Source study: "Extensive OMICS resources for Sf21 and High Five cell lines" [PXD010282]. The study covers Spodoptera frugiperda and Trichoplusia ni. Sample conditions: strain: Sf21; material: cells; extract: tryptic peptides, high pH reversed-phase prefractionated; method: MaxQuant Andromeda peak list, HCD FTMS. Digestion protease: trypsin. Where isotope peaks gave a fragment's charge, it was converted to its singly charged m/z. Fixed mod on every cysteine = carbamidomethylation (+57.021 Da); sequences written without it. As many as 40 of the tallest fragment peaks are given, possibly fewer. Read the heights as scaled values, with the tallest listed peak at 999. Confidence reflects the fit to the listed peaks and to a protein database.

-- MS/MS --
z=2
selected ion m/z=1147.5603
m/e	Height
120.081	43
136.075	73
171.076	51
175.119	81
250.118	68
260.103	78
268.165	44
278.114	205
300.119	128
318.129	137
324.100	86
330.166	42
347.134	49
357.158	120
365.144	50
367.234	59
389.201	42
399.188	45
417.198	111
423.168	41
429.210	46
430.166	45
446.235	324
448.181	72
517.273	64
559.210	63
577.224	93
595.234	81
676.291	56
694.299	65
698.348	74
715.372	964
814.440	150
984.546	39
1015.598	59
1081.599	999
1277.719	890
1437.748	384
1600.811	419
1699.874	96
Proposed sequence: SW[Trp->Kynurenin]STEVYCPVPGLVPTAPSSR
Conf.: 90%
Elemental formula: C101H156N26O33S; Monoisotopic mass: 2293.1049 Da; Explained intensity: 95%; Cleavages seen: 13 of 20; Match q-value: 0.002; Neutral mass: 2293.106 Da
Explained peaks:
175.119 y1
446.235 y4
517.273 y5
715.372 y7
814.440 y8
984.546 y10
1081.599 y11
1277.719 y13
1437.748 y14
1600.811 y15
1699.874 y16
278.114 b2
365.144 b3
595.234 b5
694.299 b6
429.210 y4-NH3
698.348 y7-NH3
260.103 b2-H2O
347.134 b3-H2O
448.181 b4-H2O
577.224 b5-H2O
676.291 b6-H2O
250.118 a2
268.165 internal PGL
300.119 internal STE-H2O
318.129 internal STE
324.100 internal YC
330.166 internal TEV
357.158 internal CPV
367.234 internal VPGL
417.198 internal STEV
423.168 internal VYC
136.075 imm Y